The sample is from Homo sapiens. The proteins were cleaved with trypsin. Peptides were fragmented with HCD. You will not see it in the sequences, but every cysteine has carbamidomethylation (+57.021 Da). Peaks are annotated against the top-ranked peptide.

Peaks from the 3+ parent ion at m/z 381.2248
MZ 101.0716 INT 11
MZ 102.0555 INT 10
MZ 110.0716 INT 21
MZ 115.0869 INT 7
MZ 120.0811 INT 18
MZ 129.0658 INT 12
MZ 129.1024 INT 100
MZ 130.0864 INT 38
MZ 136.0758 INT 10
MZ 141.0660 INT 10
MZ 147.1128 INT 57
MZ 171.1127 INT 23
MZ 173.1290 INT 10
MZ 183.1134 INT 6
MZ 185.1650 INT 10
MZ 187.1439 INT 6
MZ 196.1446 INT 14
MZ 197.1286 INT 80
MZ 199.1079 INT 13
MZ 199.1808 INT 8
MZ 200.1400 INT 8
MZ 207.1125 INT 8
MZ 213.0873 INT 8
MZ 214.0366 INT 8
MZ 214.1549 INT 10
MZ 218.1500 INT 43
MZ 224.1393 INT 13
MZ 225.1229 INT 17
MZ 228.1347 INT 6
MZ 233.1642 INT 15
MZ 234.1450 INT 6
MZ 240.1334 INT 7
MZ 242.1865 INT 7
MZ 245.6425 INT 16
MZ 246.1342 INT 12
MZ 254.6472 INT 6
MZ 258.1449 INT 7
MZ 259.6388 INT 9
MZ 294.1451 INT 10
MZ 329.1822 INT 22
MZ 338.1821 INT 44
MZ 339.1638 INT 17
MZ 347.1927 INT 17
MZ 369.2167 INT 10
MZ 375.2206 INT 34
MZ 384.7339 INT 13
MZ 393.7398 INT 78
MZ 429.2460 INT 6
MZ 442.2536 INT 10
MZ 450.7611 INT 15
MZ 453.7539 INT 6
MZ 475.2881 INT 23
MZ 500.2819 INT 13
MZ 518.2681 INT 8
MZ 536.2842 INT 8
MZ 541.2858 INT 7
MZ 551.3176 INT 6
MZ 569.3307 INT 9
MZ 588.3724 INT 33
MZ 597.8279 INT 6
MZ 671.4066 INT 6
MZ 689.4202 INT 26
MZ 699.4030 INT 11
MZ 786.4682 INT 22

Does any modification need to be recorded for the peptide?
Modifications to report: none.

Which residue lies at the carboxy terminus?
K = lysine.

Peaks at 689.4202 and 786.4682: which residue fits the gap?
gap=97.0480; residue=proline (P); residue mass=97.0528

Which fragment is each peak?
129.1024 [y1-18]; 393.7398 [y7^2]; 147.1128 [y1]; 338.1821 [b3-18]; 218.1500 [y2]; 130.0864 [y1-17]; 375.2206 [p-18^3]; 588.3724 [y5]; 689.4202 [y6]; 171.1127 [PT-28 internal]; 475.2881 [y4]; 329.1822 [y3-18]; 786.4682 [y7]; 225.1229 [b2-17]; 339.1638 [b3-17]; 347.1927 [y3]; 450.7611 [y8^2]; 199.1079 [PT internal]; 224.1393 [b2-18]; 384.7339 [y7-18^2]; 101.0716 [a1]; 214.1549 [a2]; 102.0555 [imm E]; 569.3307 [PTLKE internal]; 536.2842 [b5-18]; 200.1400 [y2-18]; 240.1334 [KE-18 internal]; 242.1865 [LK internal]; 258.1449 [KE internal]; 453.7539 [b8-18^2]; 228.1347 [LN internal]; 671.4066 [y6-18]

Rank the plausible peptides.
1) QLNPTLKEAK	very strong

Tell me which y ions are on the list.
y1, y2, y3, y4, y5, y6, y7 and y8.